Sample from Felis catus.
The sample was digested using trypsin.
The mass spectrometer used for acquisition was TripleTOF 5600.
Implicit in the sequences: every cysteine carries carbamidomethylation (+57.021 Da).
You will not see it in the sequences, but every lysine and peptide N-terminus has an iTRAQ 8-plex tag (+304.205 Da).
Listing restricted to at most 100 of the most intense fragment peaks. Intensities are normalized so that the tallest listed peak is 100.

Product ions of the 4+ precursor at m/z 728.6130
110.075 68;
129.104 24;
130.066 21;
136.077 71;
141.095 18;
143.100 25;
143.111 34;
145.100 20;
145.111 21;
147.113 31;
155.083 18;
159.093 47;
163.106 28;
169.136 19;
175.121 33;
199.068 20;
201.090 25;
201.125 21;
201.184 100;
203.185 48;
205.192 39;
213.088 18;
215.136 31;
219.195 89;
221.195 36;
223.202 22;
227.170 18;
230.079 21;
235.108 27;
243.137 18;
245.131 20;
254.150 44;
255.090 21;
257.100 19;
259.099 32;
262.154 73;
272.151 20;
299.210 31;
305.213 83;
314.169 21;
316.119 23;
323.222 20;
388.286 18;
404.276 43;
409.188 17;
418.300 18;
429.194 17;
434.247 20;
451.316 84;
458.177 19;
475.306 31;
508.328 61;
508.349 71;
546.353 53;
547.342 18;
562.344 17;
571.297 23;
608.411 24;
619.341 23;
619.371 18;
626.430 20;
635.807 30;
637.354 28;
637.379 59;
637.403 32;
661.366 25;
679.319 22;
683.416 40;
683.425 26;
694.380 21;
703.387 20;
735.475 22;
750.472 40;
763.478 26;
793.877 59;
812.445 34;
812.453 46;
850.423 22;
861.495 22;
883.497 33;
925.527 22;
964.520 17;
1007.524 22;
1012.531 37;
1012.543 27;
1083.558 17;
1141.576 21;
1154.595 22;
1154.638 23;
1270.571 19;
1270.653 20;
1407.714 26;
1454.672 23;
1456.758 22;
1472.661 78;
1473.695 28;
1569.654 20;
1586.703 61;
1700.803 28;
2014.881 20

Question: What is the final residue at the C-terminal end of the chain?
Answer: K, that is, lysine.

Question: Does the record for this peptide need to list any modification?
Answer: No modifications to list.

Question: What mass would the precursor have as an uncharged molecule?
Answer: First m/z − 1.00728, then × 4: 2910.423 Da.

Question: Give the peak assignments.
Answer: 451.316 y1 +K; 508.349 y2 +G; 637.379 y3 +E; 750.472 y4 +L; 1012.543 y6 +DF; 404.276 b1 +V; 546.353 b3 +AA; 683.416 b4 +H; 812.453 b5 +E; 883.497 b6 +A; 1012.531 b7 +E; 1141.576 b8 +E; 571.297 b8 2+; 635.807 b9 2+ +E; 679.319 b10 2+ +S; 1472.661 b11 +D; 1586.703 b12 +N; 793.877 b12 2+; 850.423 b13 2+ +I; 2014.881 b16 +AED; 619.371 y3-H2O; 1454.672 b11-H2O; 314.169 int(IAE); 429.194 int(IAED); 305.213 intact tag

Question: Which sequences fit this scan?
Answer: VAAHEAEEESDNIAEDFLEGK (0.99)

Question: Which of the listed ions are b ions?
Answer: b1, b3, b4, b5, b6, b7, b8, b9, b10, b11, b12, b13 and b16.

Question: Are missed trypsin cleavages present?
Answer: Zero.